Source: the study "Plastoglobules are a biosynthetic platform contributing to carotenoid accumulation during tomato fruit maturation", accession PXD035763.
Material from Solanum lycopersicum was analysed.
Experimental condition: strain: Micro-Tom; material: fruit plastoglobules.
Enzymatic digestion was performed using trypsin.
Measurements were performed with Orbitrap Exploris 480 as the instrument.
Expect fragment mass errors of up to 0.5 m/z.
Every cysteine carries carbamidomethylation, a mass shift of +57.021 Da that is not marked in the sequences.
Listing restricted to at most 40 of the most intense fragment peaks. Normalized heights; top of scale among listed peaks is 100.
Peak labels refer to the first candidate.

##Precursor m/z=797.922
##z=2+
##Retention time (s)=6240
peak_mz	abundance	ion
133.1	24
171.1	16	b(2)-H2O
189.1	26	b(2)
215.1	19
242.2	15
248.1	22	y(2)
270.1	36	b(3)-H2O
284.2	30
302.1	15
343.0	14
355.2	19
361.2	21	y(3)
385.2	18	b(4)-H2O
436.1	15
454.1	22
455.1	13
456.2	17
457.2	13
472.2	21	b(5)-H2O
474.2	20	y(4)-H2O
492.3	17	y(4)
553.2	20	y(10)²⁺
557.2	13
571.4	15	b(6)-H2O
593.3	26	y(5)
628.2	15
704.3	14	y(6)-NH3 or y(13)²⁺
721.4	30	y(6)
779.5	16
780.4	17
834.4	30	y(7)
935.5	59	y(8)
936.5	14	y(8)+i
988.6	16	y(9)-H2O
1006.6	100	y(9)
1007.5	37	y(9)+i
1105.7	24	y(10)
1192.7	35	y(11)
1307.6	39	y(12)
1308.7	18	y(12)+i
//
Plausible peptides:
  STVDSVATIQTMLTK | very strong, 99%
Calculated monoisotopic mass: 1593.8284 Da
Matched intensity: 71%
Bond coverage: 12 of 14
Source protein: demethylphylloquinone reductase (LOC101263978, A0A3Q7FJ59)
Residues: 528-542
Species: Solanum lycopersicum
Residues whose order the peaks leave open: S1-T2, T14-K15